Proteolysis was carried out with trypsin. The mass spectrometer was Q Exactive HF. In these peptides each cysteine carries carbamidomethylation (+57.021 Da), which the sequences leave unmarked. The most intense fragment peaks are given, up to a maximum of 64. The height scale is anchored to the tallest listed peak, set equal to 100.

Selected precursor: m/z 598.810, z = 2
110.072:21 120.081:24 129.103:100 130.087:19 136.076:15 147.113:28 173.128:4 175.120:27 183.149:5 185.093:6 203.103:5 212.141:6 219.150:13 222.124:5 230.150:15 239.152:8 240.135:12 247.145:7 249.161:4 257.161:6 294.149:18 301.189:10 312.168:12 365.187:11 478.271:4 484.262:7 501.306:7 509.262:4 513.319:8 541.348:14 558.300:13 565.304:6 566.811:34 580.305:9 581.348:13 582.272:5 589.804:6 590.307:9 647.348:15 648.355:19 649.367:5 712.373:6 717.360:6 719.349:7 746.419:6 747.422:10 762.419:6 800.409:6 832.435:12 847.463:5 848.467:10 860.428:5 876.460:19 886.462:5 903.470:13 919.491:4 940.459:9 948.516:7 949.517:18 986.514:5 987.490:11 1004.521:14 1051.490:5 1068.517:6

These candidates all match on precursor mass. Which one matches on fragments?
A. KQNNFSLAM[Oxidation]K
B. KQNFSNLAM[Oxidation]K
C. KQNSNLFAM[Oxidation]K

A (KQNNFSLAM[Oxidation]K).

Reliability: very high
Explained peaks: 147.113 [y1+], 294.149 [y2+], 365.187 [y3+], 478.271 [y4+], 565.304 [y5+], 712.373 [y6+], 940.459 [y8+], 1068.517 [y9+], 257.161 [b2+], 719.349 [b6+], 832.435 [b7+], 903.470 [b8+], 129.103 [y1-H2O+], 130.087 [y1-NH3+], 230.150 [y2-CH4SO+], 301.189 [y3-CH4SO+], 501.306 [y5-CH4SO+], 762.419 [y7-CH4SO+], 876.460 [y8-CH4SO+], 1004.521 [y9-CH4SO+], 1051.490 [y9-NH3+], 239.152 [b2-H2O+], 240.135 [b2-NH3+], 986.514 [b9-CH4SO+], 566.811 [prec-CH4SO++], 589.804 [prec-H2O++], 120.081 [immonium F]